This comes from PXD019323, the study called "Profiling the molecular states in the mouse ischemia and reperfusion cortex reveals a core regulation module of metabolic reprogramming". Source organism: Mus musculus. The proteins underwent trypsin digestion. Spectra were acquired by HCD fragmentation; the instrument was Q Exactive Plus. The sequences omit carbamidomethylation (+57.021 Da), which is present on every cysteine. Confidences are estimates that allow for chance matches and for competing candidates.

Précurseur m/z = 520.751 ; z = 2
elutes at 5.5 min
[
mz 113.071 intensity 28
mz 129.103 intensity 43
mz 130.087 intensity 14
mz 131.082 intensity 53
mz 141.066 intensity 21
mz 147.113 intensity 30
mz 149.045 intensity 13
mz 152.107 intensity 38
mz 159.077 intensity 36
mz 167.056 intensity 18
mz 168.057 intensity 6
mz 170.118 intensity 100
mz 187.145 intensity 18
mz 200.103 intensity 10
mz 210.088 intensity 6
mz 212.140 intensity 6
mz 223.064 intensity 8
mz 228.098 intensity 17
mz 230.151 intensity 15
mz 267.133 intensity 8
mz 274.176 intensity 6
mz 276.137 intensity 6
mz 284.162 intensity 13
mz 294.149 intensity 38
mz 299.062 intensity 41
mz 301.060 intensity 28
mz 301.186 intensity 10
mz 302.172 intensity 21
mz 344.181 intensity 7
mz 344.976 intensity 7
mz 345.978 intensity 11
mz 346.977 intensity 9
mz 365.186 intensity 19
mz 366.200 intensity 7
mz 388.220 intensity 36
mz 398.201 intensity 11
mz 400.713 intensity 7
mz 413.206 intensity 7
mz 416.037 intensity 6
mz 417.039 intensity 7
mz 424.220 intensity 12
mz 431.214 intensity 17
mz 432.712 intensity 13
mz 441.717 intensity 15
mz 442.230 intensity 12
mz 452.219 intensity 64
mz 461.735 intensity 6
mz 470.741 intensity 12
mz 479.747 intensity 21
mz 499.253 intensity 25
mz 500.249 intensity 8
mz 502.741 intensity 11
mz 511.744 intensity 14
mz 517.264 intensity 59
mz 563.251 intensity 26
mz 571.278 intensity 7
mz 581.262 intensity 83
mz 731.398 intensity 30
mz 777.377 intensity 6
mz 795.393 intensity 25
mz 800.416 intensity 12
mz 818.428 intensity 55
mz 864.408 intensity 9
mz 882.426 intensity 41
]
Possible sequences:
#1 GTSK(hib)ESAM(ox)K - high
Mods: hydroxyisobutyrylation on K4 and oxidation on M8
Cleavages seen: 7 of 8
Organism: Mus musculus
Measured neutral mass: 1039.487 Da
Interpreted peaks:
[
mz 113.071 intensity 28 = ?
mz 129.103 intensity 43 = y_1-H2O
mz 130.087 intensity 14 = y_1-NH3
mz 131.082 intensity 53 = a_2
mz 141.066 intensity 21 = b_2-H2O
mz 147.113 intensity 30 = y_1
mz 149.045 intensity 13 = ?
mz 152.107 intensity 38 = ?
mz 159.077 intensity 36 = b_2
mz 167.056 intensity 18 = ?
mz 168.057 intensity 6 = ?
mz 170.118 intensity 100 = ?
mz 187.145 intensity 18 = ?
mz 200.103 intensity 10 = ?
mz 210.088 intensity 6 = ?
mz 212.140 intensity 6 = ?
mz 223.064 intensity 8 = ?
mz 228.098 intensity 17 = b_3-H2O
mz 230.151 intensity 15 = y_2-CH4SO
mz 267.133 intensity 8 = ?
mz 274.176 intensity 6 = SK(hib)-CO internal
mz 276.137 intensity 6 = y_2-H2O
mz 284.162 intensity 13 = SK(hib)-H2O internal
mz 294.149 intensity 38 = y_2
mz 299.062 intensity 41 = ?
mz 301.060 intensity 28 = ?
mz 301.186 intensity 10 = y_3-CH4SO
mz 302.172 intensity 21 = SK(hib) internal
mz 344.181 intensity 7 = K(hib)E internal
mz 344.976 intensity 7 = ?
mz 345.978 intensity 11 = ?
mz 346.977 intensity 9 = ?
mz 365.186 intensity 19 = y_3
mz 366.200 intensity 7 = y_6-CH4SO++
mz 388.220 intensity 36 = y_4-CH4SO
mz 398.201 intensity 11 = y_6++
mz 400.713 intensity 7 = ?
mz 413.206 intensity 7 = SK(hib)E-H2O internal
mz 416.037 intensity 6 = ?
mz 417.039 intensity 7 = ?
mz 424.220 intensity 12 = ?
mz 431.214 intensity 17 = SK(hib)E internal
mz 432.712 intensity 13 = y_7-H2O++
mz 441.717 intensity 15 = y_7++
mz 442.230 intensity 12 = b_4-H2O
mz 452.219 intensity 64 = y_4
mz 461.735 intensity 6 = ?
mz 470.741 intensity 12 = ?
mz 479.747 intensity 21 = ?
mz 499.253 intensity 25 = ?
mz 500.249 intensity 8 = ?
mz 502.741 intensity 11 = ?
mz 511.744 intensity 14 = precursor-H2O++
mz 517.264 intensity 59 = y_5-CH4SO
mz 563.251 intensity 26 = y_5-H2O
mz 571.278 intensity 7 = b_5-H2O
mz 581.262 intensity 83 = y_5
mz 731.398 intensity 30 = y_6-CH4SO
mz 777.377 intensity 6 = y_6-H2O
mz 795.393 intensity 25 = y_6
mz 800.416 intensity 12 = ?
mz 818.428 intensity 55 = y_7-CH4SO
mz 864.408 intensity 9 = y_7-H2O
mz 882.426 intensity 41 = y_7
]